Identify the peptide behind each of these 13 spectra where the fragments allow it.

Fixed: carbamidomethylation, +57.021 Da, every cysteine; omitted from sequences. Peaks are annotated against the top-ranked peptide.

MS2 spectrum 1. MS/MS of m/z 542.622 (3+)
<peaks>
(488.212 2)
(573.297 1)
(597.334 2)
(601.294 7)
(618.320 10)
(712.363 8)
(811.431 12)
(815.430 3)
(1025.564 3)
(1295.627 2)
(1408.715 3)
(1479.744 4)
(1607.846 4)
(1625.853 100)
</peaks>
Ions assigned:
m/z 597.334: y5
m/z 712.363: y6 +D
m/z 811.431: y7 +V
m/z 1025.564: y8 +K[+86.0368]
m/z 488.212: b4
m/z 601.294: b5 +L
m/z 815.430: b6 +K[+86.0368]
m/z 1295.627: b10
m/z 1408.715: b11 +L
m/z 1479.744: b12 +A
m/z 573.297: a5
m/z 1625.853: p
Suggested sequence: RDESLK[+86.0368]VDEHLAK (90%)

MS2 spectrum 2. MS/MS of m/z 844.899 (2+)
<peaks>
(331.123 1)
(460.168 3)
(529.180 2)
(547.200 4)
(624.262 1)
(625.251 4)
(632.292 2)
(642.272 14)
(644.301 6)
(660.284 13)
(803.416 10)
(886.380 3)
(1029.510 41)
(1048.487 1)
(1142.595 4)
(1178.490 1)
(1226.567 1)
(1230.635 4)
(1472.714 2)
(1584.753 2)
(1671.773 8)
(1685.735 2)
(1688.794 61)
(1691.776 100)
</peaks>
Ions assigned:
m/z 803.416: y6
m/z 1029.510: y8 +PE
m/z 1142.595: y9 +L
m/z 1472.714: y12 +NES
m/z 331.123: b3 +SEN
m/z 460.168: b4 +E
m/z 547.200: b5 +S
m/z 660.284: b6 +L
m/z 886.380: b8 +PE
m/z 642.272: b6-H2O
m/z 632.292: a6
m/z 1688.794: p
Suggested sequence: SENESLPEPK[+86.0368]EESK (35%)

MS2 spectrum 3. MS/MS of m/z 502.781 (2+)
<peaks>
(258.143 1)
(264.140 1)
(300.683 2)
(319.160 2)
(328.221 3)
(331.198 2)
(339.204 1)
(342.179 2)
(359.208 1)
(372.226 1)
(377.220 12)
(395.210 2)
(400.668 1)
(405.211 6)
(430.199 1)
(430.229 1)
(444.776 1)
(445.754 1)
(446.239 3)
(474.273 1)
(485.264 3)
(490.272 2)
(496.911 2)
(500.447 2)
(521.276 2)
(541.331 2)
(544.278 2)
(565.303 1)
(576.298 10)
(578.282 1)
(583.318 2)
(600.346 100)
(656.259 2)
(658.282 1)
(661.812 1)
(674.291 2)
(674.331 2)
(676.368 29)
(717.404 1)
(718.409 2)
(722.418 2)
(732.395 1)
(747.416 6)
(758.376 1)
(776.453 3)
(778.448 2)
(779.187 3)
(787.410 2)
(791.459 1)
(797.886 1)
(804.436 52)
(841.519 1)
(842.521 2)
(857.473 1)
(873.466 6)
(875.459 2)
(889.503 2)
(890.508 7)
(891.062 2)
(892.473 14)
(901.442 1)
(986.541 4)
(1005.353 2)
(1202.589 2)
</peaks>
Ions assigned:
m/z 600.346: y4
m/z 747.416: y5 +F
m/z 804.436: y6 +G
m/z 446.239: y7²⁺ +S
m/z 258.143: b3 +ISG
m/z 405.211: b4 +F
m/z 583.318: y4-NH3
m/z 787.410: y6-NH3
m/z 873.466: y7-H2O
m/z 377.220: a4
Suggested sequence: ISGFPK[+86.0368]NR (85%)

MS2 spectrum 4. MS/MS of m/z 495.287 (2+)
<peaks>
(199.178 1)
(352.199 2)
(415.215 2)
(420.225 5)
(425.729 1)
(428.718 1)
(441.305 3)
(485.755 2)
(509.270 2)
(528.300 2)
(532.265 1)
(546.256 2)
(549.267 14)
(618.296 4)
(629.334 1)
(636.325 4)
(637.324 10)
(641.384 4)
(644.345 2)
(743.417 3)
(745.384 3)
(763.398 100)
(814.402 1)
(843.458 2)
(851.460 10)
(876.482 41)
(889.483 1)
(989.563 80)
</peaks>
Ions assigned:
m/z 420.225: y4
m/z 549.267: y5 +E
m/z 763.398: y6 +K[+86.0368]
m/z 876.482: y7 +I
m/z 441.305: b3 +IIK[+86.0368]
m/z 641.384: b5 +EA
m/z 843.458: b7 +MA
m/z 745.384: y6-H2O
m/z 199.178: a2
m/z 989.563: p
m/z 415.215: internal-K[+86.0368]EA
m/z 528.300: internal-IK[+86.0368]EA
m/z 546.256: internal-K[+86.0368]EAM
Suggested sequence: IIK[+86.0368]EAMAK (90%)

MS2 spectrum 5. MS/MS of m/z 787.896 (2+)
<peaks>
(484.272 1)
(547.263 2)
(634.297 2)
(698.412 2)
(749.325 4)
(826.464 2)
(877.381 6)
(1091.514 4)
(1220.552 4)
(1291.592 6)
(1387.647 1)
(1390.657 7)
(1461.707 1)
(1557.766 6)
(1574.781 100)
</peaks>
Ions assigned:
m/z 547.263: y4
m/z 634.297: y5 +S
m/z 749.325: y6 +D
m/z 877.381: y7 +Q
m/z 1091.514: y8 +K[+86.0368]
m/z 1220.552: y9 +E
m/z 1291.592: y10 +A
m/z 1390.657: y11 +V
m/z 1461.707: y12 +A
m/z 484.272: b5
m/z 698.412: b6 +K[+86.0368]
m/z 826.464: b7 +Q
m/z 1574.781: p
Suggested sequence: LAVAEK[+86.0368]QDSGEWR (90%)

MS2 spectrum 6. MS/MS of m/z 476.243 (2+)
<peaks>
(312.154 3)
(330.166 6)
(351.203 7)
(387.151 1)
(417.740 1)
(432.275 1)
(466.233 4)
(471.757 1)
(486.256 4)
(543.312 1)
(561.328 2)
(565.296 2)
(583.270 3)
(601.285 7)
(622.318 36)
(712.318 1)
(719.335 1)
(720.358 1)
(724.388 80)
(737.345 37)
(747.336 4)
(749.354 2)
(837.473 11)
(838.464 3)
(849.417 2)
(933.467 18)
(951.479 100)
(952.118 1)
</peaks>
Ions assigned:
m/z 351.203: y3 +FGK
m/z 466.233: y4 +D
m/z 565.296: y5 +V
m/z 622.318: y6 +G
m/z 737.345: y7 +D
m/z 330.166: b2 +K[+86.0368]D
m/z 486.256: b4 +GV
m/z 601.285: b5 +D
m/z 719.335: y7-H2O
m/z 312.154: b2-H2O
m/z 583.270: b5-H2O
m/z 951.479: p
m/z 387.151: internal-DGVD
Suggested sequence: K[+86.0368]DGVDFGK (90%)

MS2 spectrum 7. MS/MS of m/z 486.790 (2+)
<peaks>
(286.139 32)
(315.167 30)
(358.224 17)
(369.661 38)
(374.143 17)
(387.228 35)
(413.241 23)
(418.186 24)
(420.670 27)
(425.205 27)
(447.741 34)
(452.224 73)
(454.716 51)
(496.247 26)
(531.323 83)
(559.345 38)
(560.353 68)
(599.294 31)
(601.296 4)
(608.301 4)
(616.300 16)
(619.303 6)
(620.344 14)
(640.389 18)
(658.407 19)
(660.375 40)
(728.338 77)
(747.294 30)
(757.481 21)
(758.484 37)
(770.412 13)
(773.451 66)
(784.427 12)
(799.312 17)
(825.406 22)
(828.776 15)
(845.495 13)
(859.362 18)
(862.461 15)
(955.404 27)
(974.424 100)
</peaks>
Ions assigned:
m/z 559.345: y4
m/z 658.407: y5 +V
m/z 757.481: y6 +V
m/z 315.167: b3 +NTV
Suggested sequence: NTVVPTK[+86.0368]K (35%); else NTVVPTKK[+86.0368] (5%)

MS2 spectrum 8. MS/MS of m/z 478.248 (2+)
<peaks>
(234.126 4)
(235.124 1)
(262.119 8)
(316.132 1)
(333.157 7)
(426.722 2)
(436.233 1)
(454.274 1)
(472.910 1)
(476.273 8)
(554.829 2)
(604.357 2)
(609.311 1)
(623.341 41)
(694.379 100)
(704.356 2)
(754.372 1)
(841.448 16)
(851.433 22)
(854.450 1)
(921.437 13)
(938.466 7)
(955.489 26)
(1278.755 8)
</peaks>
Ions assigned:
m/z 476.273: y3 +K[+86.0368]DK
m/z 623.341: y4 +F
m/z 694.379: y5 +A
m/z 841.448: y6 +F
m/z 262.119: b2 +NF
m/z 333.157: b3 +A
m/z 316.132: b3-NH3
m/z 234.126: a2
m/z 955.489: p
Suggested sequence: NFAFK[+86.0368]DK (75%); else NFAFKDK[+86.0368] (15%)

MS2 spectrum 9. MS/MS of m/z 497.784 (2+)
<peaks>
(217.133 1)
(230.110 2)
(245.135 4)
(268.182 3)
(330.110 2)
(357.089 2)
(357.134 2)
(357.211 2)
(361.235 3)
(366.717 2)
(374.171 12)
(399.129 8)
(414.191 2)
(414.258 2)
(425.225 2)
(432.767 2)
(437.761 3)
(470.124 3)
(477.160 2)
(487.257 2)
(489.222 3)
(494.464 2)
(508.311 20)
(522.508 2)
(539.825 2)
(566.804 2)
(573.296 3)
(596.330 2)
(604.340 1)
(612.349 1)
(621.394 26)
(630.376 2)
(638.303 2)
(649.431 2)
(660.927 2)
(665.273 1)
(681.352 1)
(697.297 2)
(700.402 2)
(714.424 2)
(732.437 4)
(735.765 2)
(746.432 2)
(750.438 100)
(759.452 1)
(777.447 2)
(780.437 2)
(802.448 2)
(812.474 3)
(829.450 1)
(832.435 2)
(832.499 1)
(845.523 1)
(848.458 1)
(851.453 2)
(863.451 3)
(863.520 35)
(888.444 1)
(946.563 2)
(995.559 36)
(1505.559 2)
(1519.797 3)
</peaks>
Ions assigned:
m/z 508.311: y3 +FK[+86.0368]K
m/z 621.394: y4 +L
m/z 750.438: y5 +E
m/z 863.520: y6 +L
m/z 374.171: b3 +MLE
m/z 487.257: b4 +L
m/z 848.458: b6 +FK[+86.0368]
m/z 366.717: y5-H2O²⁺
m/z 217.133: a2
Suggested sequence: MLELFK[+86.0368]K (85%)

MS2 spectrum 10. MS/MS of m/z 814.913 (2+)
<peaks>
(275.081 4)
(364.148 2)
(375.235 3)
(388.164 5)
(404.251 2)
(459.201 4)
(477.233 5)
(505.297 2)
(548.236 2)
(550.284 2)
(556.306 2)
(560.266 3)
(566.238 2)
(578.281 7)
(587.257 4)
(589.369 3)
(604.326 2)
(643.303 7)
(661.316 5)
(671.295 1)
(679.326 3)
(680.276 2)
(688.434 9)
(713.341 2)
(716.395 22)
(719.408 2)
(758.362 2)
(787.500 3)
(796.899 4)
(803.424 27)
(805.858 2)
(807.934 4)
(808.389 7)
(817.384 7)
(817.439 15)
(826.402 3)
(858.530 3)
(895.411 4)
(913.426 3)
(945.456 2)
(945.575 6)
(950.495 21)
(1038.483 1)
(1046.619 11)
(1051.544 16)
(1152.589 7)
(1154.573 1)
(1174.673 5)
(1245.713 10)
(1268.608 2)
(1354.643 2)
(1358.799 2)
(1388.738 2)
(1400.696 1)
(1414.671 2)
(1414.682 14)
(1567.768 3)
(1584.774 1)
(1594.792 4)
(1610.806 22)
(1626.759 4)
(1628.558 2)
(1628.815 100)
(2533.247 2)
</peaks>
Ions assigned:
m/z 404.251: y3 +GK[+72.0211]K
m/z 505.297: y4 +T
m/z 716.395: y6 +PN
m/z 803.424: y7 +S
m/z 950.495: y8 +F
m/z 1051.544: y9 +T
m/z 1152.589: y10 +T
m/z 1414.682: y12 +FD
m/z 758.362: y13²⁺ +T
m/z 477.233: b4
m/z 578.281: b5 +T
m/z 679.326: b6 +T
m/z 826.402: b7 +F
m/z 913.426: b8 +S
m/z 560.266: b5-H2O
m/z 661.316: b6-H2O
m/z 808.389: b7-H2O
m/z 895.411: b8-H2O
m/z 550.284: a5
m/z 1628.815: p
m/z 364.148: internal-TFD
Suggested sequence: LTFDTTFSPNTGK[+72.0211]K (75%)

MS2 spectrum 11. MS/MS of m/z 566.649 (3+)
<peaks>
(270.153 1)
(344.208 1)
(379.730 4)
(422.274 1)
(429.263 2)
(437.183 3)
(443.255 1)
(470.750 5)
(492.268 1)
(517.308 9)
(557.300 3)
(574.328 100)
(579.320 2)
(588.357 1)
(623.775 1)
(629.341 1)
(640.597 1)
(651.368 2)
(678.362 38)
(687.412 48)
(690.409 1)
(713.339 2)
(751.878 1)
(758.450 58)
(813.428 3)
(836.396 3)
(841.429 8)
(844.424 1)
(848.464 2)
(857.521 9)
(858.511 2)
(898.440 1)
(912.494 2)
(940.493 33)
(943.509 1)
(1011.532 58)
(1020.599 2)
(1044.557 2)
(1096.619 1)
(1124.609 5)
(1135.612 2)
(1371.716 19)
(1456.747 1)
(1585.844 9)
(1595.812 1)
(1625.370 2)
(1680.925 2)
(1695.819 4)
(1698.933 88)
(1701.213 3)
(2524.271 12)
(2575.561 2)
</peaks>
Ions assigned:
m/z 517.308: y3 +QK[+86.0368]R
m/z 574.328: y4 +G
m/z 687.412: y5 +I
m/z 344.208: y5²⁺
m/z 758.450: y6 +A
m/z 379.730: y6²⁺
m/z 857.521: y7 +V
m/z 429.263: y7²⁺
m/z 1456.747: y11
m/z 678.362: b5
m/z 841.429: b6 +Y
m/z 940.493: b7 +V
m/z 470.750: b7²⁺
m/z 1011.532: b8 +A
m/z 1124.609: b9 +I
m/z 557.300: y4-NH3
m/z 813.428: a6
m/z 912.494: a7
m/z 1096.619: a9
m/z 437.183: internal-LYC
Suggested sequence: KLYCIYVAIGQK[+86.0368]R (90%)

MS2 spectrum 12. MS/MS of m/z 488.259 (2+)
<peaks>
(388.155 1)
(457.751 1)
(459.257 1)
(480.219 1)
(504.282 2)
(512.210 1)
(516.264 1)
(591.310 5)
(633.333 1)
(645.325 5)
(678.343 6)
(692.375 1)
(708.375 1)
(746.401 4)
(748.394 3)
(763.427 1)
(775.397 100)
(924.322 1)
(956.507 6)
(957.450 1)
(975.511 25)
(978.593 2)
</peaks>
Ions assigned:
m/z 504.282: y3 +DK[+86.0368]R
m/z 591.310: y4 +S
m/z 678.343: y5 +S
m/z 775.397: y6 +P
m/z 975.511: p
Suggested sequence: SLPSSDK[+86.0368]R (90%)

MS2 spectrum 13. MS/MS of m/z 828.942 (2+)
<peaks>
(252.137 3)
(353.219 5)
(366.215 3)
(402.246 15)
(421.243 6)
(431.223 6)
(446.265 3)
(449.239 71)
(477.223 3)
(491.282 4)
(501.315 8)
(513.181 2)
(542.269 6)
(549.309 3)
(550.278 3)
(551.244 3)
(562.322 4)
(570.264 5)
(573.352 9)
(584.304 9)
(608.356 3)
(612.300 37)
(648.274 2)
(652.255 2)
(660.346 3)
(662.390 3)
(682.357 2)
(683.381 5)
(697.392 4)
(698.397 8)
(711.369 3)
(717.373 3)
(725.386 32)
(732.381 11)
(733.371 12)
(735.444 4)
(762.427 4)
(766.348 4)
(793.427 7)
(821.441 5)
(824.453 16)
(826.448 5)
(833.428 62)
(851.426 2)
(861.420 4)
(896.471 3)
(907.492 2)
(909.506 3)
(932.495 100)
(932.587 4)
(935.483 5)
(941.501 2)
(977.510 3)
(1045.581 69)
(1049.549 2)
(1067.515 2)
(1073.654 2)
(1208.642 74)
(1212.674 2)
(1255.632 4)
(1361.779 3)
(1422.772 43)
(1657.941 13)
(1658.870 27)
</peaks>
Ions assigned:
m/z 402.246: y3 +VQR
m/z 501.315: y4 +V
m/z 732.381: y6 +CA
m/z 833.428: y7 +T
m/z 932.495: y8 +V
m/z 1045.581: y9 +I
m/z 1208.642: y10 +Y
m/z 1422.772: y11 +K[+86.0368]
m/z 793.427: y12²⁺ +Y
m/z 449.239: b3 +AYK[+86.0368]
m/z 612.300: b4 +Y
m/z 725.386: b5 +I
m/z 824.453: b6 +V
m/z 1255.632: b10
m/z 907.492: b7-H2O
m/z 1067.515: b8-H2O
m/z 733.371: b12-NH3²⁺
m/z 421.243: a3
m/z 584.304: a4
m/z 697.392: a5
m/z 491.282: internal-K[+86.0368]YI
Suggested sequence: AYK[+86.0368]YIVTCAVVQR (90%)

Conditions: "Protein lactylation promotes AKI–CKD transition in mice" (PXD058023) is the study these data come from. The sample was sourced from Mus musculus. The study asks whether protein lactylation drives the transition from acute kidney injury to chronic kidney disease in mice. Severe and moderate ischemic AKI models (35 or 25 min bilateral renal ischemia) were compared, and the lactylome of kidney tissue was profiled over time after injury. The proteins had been digested by trypsin. For these measurements the instrument was timsTOF Pro. The software merged each recognised isotope cluster into one peak at charge 1.